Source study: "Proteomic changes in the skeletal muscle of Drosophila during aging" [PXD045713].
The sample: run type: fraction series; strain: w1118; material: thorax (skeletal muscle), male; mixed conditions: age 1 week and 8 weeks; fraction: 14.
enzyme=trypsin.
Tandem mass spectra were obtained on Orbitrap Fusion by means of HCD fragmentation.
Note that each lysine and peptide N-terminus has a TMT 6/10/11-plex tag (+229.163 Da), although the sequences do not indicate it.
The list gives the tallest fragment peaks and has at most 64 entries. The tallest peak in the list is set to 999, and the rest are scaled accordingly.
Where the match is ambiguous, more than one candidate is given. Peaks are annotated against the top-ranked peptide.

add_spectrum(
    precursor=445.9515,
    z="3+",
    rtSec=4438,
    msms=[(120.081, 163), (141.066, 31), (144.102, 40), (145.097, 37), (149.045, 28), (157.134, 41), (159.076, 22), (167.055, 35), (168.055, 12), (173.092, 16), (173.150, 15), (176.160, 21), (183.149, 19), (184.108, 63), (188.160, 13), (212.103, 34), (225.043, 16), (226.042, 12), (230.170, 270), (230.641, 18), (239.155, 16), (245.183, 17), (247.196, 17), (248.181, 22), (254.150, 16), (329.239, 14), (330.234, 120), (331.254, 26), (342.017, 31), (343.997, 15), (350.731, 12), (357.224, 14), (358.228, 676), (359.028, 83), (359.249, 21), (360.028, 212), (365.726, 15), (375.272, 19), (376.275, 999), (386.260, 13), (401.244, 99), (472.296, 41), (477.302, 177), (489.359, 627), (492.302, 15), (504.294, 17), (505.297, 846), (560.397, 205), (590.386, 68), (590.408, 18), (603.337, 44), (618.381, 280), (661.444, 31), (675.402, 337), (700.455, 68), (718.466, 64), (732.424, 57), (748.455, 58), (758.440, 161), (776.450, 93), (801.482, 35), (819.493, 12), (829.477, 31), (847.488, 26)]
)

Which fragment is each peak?
376.275: y1 | 489.359: y2 | 245.183: y2^2 | 560.397: y3 | 661.444: y4 | 718.466: y5 | 358.228: b1 | 505.297: b2 | 618.381: b3 | 675.402: b4 | 776.450: b5 | 847.488: b6 | 359.249: y1-NH3 | 700.455: y5-H2O | 350.731: y5-H2O^2 | 758.440: b5-H2O | 829.477: b6-H2O | 330.234: a1 | 477.302: a2 | 590.386: a3 | 748.455: a5 | 819.493: a6 | 141.066: internal GT-H2O | 145.097: internal TA-CO | 159.076: internal GT | 173.092: internal TA | 120.081: imm F | 230.170: intact tag

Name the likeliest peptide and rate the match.
QFLGTALK
Confidence in the match: 99%

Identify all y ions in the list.
y1, y2, y3, y4 and y5.

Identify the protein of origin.
Lipid droplet-associated hydrolase (sturkopf, Q9W0H3), residues 203 to 210.

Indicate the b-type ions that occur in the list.
b1, b2, b3, b4, b5 and b6.

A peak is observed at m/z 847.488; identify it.
The ion at m/z 847.488 is b6, corresponding to the first 6 residues (QFLGTA), charge 1+.